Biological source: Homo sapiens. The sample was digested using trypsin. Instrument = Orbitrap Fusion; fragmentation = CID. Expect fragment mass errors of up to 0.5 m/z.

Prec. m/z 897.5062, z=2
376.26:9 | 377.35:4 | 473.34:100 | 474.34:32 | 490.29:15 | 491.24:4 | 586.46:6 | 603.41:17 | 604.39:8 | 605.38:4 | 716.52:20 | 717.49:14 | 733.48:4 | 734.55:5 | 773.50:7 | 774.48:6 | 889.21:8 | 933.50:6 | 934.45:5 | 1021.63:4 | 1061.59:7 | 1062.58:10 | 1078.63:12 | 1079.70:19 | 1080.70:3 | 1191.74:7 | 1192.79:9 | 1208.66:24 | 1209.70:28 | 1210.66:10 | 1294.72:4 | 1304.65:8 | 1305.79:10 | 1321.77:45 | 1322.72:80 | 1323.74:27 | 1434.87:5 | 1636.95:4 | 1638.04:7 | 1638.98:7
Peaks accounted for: 376.26 = y1 +K[TMT6plex], 473.34 = y2 +P, 586.46 = y3 +I, 733.48 = y4 +F, 1021.63 = y6 +C[Carbamidomethyl]Q, 1078.63 = y7 +G, 1191.74 = y8 +L, 490.29 = b2 +[TMT6plex]-ME, 603.41 = b3 +L, 716.52 = b4 +L, 773.50 = b5 +G, 933.50 = b6 +C[Carbamidomethyl], 1208.66 = b8 +QF, 1321.77 = b9 +I, 1304.65 = b9-NH3, 474.34 = y2 M+1, 491.24 = b2 M+1, 604.39 = b3 M+1
Possible sequences: {"[TMT6plex]-MELLGC[Carbamidomethyl]QFIPK[TMT6plex]": "99%"}
Mods: a TMT 6/10/11-plex tag on the N-terminus, carbamidomethylation on C6 and a TMT 6/10/11-plex tag on K11
Chemical formula: C76[13C]8H138N16[15N]2O20S2
Mass error: -0.4 ppm
Matched intensity: 54%
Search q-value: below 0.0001
Taxon: Homo sapiens
Precursor neutral mass: 1792.998 Da